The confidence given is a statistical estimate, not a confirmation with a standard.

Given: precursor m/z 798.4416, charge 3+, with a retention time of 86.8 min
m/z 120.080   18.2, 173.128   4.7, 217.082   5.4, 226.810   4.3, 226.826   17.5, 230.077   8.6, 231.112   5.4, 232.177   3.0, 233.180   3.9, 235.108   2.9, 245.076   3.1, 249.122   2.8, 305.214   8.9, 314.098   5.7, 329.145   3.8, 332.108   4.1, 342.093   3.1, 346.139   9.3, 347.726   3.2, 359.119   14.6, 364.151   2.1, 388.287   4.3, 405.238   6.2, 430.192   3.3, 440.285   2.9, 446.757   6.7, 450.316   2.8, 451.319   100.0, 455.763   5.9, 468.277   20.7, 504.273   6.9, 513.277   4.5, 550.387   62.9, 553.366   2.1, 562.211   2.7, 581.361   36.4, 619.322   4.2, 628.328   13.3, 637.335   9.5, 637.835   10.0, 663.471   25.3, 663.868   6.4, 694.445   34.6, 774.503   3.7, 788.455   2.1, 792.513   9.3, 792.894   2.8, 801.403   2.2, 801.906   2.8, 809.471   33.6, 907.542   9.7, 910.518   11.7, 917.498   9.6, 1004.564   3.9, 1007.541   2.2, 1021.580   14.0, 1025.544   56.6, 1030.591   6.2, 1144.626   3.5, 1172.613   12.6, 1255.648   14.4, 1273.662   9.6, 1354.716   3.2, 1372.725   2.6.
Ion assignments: {"451.32": "y1 +K(+304.21)", "550.39": "y2 +V", "663.47": "y3 +L", "792.51": "y4 +E", "907.54": "y5 +D", "1021.58": "y6 +N", "468.28": "b1 +(+304.21)-Y", "581.36": "b2 +L", "694.45": "b3 +L", "809.47": "b4 +D", "910.52": "b5 +T", "1025.54": "b6 +D", "1172.61": "b7 +F", "1273.66": "b8 +T", "1372.73": "b9 +V", "774.50": "y4-18", "1004.56": "y6-17", "1007.54": "b6-18", "1255.65": "b8-18", "1354.72": "b9-18", "440.29": "a1", "553.37": "a2", "1144.63": "a7", "217.08": "int. DT", "230.08": "int. ND", "231.11": "int. FT-18", "245.08": "int. DE", "249.12": "int. FT", "314.10": "int. DTD-18", "329.15": "int. VND", "332.11": "int. DTD", "346.14": "int. TDF-18", "359.12": "int. NDE", "364.15": "int. TDF", "430.19": "int. TVND", "120.08": "imm(F)", "305.21": "tag ion"}
Leading candidate: (+304.21)-YLLDTDFTVNDELVK(+304.21)
Match probability: 99%
Other contenders: none close
Elemental formula: C97[13C]14H175N19[15N]4O34; Monoisotopic mass: 2392.3023 Da; Matched intensity: 79%; Cleavages seen: 14 of 14; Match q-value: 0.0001

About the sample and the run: Protease for the digest: trypsin. The instrument used was Orbitrap Fusion Lumos.